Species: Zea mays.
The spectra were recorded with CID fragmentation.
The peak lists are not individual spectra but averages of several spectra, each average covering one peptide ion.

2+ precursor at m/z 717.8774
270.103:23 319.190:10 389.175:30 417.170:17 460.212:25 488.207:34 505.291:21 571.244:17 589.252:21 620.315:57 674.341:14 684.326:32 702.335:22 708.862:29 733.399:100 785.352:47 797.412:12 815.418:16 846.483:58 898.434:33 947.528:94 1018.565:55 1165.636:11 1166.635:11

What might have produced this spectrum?
GPDFATIIN(deam)SVTAK, probability 99%

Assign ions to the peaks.
b3 270.103, y3 319.190, a4 389.175, b4 417.170, a5 460.212, b5 488.207, y5 505.291, b6-H2O 571.244, b6 589.252, y6 620.315, a7 674.341, b7-H2O 684.326, b7 702.335, p-H2O 2+ 708.862, y7 733.399, b8-H2O 797.412, b8 815.418, y8 846.483, y9 947.528, y10 1018.565, y11 1165.636, y11 iso1 1166.635

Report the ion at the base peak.
The peak at m/z 733.399 is y7: the last 7 residues (INSVTAK), charge 1+.

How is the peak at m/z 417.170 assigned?
It is b4 at m/z 417.170: the first 4 residues (GPDF), charge 1+.

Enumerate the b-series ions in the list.
b3, b4, b5, b6, b7 and b8.